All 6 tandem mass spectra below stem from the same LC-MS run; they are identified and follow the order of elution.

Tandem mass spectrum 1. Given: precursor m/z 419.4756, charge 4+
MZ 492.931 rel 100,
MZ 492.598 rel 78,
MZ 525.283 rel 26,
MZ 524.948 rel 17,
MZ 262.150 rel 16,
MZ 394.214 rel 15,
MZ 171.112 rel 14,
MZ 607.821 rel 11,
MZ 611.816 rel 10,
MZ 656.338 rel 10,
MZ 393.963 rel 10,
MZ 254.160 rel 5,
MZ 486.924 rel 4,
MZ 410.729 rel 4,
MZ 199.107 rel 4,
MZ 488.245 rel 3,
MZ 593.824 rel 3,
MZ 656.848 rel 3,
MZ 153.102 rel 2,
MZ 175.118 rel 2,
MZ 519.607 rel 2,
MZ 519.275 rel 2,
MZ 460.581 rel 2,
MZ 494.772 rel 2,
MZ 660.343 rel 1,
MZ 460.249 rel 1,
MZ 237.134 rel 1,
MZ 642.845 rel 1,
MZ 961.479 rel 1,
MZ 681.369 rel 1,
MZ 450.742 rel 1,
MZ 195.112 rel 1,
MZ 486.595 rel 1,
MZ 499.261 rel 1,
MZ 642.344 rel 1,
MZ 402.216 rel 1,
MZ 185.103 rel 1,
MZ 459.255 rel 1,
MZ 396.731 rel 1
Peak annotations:
175.118  y1+ +R
262.150  y2+ +S
488.245  y4+ +PE
656.338  y6+ +PA
499.261  y9++ +GQR
611.816  y11++ +PQ
460.249  y12+++ +R
492.598  y13+++ +P
524.948  y14+++ +P
393.963  y14++++
199.107  b2+ +TP
593.824  b11++
642.344  b12++ +P
660.343  b6-NH3+
171.112  a2+
195.112  internal PP
254.160  internal PR
394.214  y14++++ isotope
460.581  y12+++ isotope
492.931  y13+++ isotope
525.283  y14+++ isotope
642.845  b12++ isotope
What it could be:
1. TPPRPQGQRPAPESR isolated at M+1 (90%)
Explained intensity: 89%
Observed mass: 1673.873 Da (M+1 peak)

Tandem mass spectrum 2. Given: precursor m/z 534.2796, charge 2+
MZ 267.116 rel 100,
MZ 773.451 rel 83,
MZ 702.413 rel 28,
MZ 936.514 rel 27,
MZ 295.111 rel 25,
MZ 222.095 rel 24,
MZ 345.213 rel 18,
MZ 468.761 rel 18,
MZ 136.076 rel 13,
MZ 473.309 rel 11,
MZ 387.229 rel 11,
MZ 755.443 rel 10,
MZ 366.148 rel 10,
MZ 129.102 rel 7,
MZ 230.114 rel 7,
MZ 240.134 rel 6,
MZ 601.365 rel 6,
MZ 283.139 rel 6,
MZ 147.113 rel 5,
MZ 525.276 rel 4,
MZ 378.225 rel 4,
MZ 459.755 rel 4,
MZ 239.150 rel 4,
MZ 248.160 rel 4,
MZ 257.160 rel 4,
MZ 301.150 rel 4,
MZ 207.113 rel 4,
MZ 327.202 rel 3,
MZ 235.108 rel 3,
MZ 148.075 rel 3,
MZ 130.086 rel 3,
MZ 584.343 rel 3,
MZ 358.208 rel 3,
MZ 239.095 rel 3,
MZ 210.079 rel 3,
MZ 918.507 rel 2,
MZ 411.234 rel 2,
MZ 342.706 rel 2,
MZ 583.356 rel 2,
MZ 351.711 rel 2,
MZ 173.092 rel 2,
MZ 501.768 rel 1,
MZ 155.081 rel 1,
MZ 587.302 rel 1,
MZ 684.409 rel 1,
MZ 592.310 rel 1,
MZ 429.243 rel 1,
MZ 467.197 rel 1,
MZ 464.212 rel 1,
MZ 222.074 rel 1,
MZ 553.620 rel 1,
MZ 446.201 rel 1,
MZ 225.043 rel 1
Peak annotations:
147.113  y1+ +K
248.160  y2+ +T
345.213  y3+ +P
473.309  y4+ +K
601.365  y5+ +Q
702.413  y6+ +T
351.711  y6++
773.451  y7+ +A
387.229  y7++
936.514  y8+ +Y
468.761  y8++
295.111  b2+ +MY
366.148  b3+ +A
467.197  b4+ +T
129.102  y1-H2O+
130.086  y1-NH3+
327.202  y3-H2O+
583.356  y5-H2O+
584.343  y5-NH3+
684.409  y6-H2O+
342.706  y6-H2O++
755.443  y7-H2O+
378.225  y7-H2O++
918.507  y8-H2O+
459.755  y8-H2O++
267.116  a2+
525.276  p-H2O++
155.081  internal AT-H2O
173.092  internal AT
207.113  internal YA-CO
230.114  internal TQ
235.108  internal YA
257.160  internal QK
283.139  internal ATQ-H2O
301.150  internal ATQ
358.208  internal TQK
429.243  internal ATQK
464.212  internal YATQ
136.076  immonium Y
What it could be:
1. MYATQKPTK (99%)
Precursor error: -3.2 ppm
Explained intensity: 89%
Observed mass: 1066.545 Da

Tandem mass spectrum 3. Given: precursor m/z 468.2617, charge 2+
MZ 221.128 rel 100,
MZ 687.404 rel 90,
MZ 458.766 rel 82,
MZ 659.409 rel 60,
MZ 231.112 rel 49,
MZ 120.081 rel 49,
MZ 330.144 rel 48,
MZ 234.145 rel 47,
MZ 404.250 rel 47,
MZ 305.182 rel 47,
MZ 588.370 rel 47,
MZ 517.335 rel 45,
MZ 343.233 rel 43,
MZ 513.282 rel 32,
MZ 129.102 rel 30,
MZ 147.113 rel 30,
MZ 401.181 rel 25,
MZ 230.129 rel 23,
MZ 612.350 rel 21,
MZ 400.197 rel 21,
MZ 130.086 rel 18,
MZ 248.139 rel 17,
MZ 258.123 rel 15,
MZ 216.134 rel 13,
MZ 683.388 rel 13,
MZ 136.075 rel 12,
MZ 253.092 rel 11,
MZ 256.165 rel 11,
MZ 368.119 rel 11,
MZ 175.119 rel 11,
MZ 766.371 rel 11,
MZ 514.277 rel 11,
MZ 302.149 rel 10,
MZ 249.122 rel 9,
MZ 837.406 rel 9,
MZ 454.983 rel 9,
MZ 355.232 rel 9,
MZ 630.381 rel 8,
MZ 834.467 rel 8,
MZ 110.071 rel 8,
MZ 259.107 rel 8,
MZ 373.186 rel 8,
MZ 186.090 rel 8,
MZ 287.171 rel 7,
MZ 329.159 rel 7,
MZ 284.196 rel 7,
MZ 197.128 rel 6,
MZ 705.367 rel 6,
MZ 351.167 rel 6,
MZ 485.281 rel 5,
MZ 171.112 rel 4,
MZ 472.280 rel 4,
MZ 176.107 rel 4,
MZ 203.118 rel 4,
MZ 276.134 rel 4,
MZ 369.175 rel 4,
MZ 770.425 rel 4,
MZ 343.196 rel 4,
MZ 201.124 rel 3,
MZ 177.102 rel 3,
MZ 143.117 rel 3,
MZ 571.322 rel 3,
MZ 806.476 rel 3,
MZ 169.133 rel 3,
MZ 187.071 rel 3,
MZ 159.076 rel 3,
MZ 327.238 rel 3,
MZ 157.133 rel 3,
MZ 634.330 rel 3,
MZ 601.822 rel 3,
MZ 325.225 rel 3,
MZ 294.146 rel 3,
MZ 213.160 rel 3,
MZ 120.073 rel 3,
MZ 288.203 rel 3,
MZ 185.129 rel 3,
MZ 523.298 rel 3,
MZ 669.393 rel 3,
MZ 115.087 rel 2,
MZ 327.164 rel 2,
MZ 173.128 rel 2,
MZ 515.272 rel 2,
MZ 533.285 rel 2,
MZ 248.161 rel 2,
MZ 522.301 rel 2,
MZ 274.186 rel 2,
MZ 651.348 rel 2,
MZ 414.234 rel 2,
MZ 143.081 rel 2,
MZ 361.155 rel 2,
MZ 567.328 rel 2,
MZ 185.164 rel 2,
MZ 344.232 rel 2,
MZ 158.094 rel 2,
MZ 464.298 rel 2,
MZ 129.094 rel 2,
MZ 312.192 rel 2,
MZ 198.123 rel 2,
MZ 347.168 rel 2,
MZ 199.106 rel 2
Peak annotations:
147.113  y1+ +K
234.145  y2+ +S
305.182  y3+ +A
404.250  y4+ +V
517.335  y5+ +L
588.370  y6+ +A
659.409  y7+ +A
806.476  y8+ +F
276.134  b2+ +QF
347.168  b3+ +A
129.102  y1-H2O+
130.086  y1-NH3+
216.134  y2-H2O+
287.171  y3-H2O+
258.123  b2-H2O+
259.107  b2-NH3+
329.159  b3-H2O+
330.144  b3-NH3+
400.197  b4-H2O+
401.181  b4-NH3+
513.282  b5-H2O+
612.350  b6-H2O+
683.388  b7-H2O+
770.425  b8-H2O+
248.139  a2+
458.766  p-H2O++
115.087  internal AA-CO
143.081  internal AA
143.117  internal VA-CO
157.133  internal AL-CO
159.076  internal AS
171.112  internal VA
185.129  internal AL
185.164  internal LV-CO
213.160  internal LV
256.165  internal AAL
284.196  internal ALV
355.232  internal AALV
120.081  immonium F
What it could be:
1. QFAALVASK isolated at M+1 (90%)
Explained intensity: 58%
Observed mass: 934.509 Da (M+1 peak)

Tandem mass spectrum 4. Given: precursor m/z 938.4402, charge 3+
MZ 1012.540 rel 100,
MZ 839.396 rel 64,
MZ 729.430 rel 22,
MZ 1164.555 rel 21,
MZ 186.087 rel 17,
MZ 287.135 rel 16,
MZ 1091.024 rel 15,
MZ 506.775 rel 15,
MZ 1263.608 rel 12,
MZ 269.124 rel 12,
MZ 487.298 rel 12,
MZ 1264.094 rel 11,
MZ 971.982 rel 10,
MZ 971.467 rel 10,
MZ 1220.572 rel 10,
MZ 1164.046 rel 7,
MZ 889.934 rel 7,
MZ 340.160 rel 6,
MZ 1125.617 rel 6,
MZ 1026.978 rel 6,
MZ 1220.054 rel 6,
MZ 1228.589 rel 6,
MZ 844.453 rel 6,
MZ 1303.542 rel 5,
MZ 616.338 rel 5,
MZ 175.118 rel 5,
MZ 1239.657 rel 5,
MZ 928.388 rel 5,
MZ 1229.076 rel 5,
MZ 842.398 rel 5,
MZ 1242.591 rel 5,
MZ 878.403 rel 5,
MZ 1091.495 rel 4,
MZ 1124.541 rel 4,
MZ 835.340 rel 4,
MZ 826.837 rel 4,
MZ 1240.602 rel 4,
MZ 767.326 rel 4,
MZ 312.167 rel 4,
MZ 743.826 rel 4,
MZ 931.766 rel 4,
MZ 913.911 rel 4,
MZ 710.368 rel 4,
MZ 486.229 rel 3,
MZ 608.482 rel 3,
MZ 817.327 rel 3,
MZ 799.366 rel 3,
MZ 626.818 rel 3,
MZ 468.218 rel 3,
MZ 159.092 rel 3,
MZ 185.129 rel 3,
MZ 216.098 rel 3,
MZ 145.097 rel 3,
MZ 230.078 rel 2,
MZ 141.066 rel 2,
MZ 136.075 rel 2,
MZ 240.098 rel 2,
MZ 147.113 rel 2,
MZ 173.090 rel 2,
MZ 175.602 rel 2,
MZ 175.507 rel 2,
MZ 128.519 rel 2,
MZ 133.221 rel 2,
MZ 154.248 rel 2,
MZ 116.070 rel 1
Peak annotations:
175.118  y1+ +R
487.298  y4+ +ALQ
616.338  y5+ +E
729.430  y6+ +L
844.453  y7+ +D
1012.540  y9+ +PA
506.775  y9++
1125.617  y10+ +L
1239.657  y11+ +N
889.934  y16++
971.467  y17++ +Y
1164.046  y20++ +EQQ
1263.608  y22++ +AQ
186.087  b2+ +AN
287.135  b3+ +T
486.229  b5+ +AQ
1026.978  y18-NH3++
1091.024  y19-NH3++
269.124  b3-H2O+
340.160  b4-H2O+
468.218  b5-H2O+
835.340  b15-H2O++
145.097  internal TA-CO
173.090  internal TA
185.129  internal AL
216.098  internal NT
136.075  immonium Y
1164.555  y20++ isotope
What it could be:
1. ANTAQEQQYGSHEENLPADLEALQR isolated at M+1 (85%)
Explained intensity: 61%
Observed mass: 2812.299 Da (M+1 peak)

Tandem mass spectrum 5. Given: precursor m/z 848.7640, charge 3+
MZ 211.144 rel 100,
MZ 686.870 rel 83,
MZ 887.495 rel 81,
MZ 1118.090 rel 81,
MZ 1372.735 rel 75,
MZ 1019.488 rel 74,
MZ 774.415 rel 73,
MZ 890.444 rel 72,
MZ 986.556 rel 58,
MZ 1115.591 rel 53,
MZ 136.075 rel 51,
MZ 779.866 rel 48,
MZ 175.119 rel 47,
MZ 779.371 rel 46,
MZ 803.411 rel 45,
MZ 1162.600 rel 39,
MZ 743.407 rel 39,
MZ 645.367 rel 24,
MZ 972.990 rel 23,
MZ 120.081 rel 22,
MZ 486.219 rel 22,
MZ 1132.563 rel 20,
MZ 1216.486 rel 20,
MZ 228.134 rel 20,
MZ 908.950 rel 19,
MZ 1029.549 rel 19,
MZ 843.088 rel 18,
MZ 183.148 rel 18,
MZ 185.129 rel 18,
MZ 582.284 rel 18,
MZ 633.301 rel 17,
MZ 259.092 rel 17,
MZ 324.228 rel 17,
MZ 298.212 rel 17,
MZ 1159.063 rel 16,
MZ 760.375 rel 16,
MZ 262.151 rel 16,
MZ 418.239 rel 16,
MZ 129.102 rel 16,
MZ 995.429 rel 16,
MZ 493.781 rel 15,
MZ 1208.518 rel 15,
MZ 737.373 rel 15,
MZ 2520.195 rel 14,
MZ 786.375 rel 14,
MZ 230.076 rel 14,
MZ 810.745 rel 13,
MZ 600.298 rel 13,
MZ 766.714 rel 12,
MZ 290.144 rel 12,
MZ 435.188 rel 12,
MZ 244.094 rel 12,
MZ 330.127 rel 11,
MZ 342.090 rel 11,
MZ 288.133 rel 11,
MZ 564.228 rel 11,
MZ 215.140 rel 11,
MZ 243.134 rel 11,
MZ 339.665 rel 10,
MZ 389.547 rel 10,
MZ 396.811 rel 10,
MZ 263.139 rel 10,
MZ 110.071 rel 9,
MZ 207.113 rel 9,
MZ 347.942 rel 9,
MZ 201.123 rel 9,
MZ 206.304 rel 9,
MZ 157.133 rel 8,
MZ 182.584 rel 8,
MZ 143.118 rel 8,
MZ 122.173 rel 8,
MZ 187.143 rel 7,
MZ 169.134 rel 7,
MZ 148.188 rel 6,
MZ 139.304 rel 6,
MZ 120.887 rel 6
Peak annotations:
175.119  y1+ +R
290.144  y2+ +D
418.239  y3+ +K
645.367  y5+ +NL
774.415  y6+ +E
887.495  y7+ +L
986.556  y8+ +V
493.781  y8++
1115.591  y9+ +E
737.373  y12++ +ETQ
908.950  y15++ +VDE
972.990  y16++ +K
1029.549  y17++ +L
228.134  b2+ +LN
486.219  b4+ +EE
600.298  b10++
779.371  b13++ +TQE
582.284  b5-NH3+
779.866  b13++ isotope
What it could be:
1. LNEELKVDEETQEVLENLKDR isolated at M+1 (90%)
Explained intensity: 33%
Observed mass: 2543.270 Da (M+1 peak)

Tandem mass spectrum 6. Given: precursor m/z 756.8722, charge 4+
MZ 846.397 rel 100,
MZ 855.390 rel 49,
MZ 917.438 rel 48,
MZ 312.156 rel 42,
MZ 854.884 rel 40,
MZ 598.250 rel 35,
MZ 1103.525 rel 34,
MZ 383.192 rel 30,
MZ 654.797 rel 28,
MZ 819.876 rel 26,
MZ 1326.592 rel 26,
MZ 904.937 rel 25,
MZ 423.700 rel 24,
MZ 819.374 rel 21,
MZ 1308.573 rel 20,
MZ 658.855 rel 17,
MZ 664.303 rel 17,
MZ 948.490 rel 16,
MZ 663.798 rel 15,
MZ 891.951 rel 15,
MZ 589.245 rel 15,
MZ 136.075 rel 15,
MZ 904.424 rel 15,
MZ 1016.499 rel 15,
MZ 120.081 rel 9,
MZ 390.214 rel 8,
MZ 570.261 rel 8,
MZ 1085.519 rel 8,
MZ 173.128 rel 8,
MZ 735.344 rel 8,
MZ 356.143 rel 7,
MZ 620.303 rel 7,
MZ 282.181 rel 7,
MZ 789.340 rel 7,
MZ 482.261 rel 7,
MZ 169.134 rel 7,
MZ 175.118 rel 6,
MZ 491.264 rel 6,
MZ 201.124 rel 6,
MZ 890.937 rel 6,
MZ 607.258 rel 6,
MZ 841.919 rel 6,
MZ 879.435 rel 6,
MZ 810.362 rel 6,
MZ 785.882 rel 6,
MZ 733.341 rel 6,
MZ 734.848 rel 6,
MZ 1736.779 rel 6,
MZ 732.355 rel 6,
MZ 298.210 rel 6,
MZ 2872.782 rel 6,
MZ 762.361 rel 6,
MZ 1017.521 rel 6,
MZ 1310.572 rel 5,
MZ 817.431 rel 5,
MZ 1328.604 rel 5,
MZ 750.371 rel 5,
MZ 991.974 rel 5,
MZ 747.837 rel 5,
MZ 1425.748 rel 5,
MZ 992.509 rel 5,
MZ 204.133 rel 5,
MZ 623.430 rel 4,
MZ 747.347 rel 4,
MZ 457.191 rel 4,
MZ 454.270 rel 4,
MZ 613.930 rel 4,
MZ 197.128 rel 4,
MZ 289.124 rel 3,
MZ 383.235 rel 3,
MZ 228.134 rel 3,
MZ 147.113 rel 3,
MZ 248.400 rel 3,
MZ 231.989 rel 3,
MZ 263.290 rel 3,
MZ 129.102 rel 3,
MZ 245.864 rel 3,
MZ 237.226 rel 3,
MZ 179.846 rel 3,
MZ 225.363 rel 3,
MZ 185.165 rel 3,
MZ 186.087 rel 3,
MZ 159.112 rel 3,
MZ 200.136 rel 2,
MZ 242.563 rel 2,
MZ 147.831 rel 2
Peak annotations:
147.113  y1+ +K
204.133  y2+ +G
390.214  y3+ +W
491.264  y4+ +T
620.303  y5+ +E
846.397  y7+ +PE
423.700  y7++
917.438  y8+ +A
1016.499  y9+ +V
1103.525  y10+ +S
607.258  b11++
1326.592  b12+ +L
663.798  b12++
819.374  b15++ +PVD
854.884  b16++ +A
570.261  b16+++
904.424  b17++ +V
129.102  y1-H2O+
1085.519  y10-H2O+
598.250  b11-H2O++
1308.573  b12-H2O+
654.797  b12-H2O++
810.362  b15-H2O++
169.134  internal PV-CO
173.128  internal IS-CO
197.128  internal PV
201.124  internal IS
312.156  internal PVD
356.143  internal PEE
383.192  internal PVDA
457.191  internal PEET
482.261  internal PVDAV
136.075  immonium Y
664.303  b12++ isotope
819.876  b15++ isotope
855.390  b16++ isotope
What it could be:
1. ESGGHHYVNMTLPVDAVISVAPEETWGK isolated at M+1 (90%)
Explained intensity: 70%
Observed mass: 3023.460 Da (M+1 peak)

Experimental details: The sample comes from Homo sapiens. Enzyme used for proteolysis: trypsin. Fragmentation mode: HCD.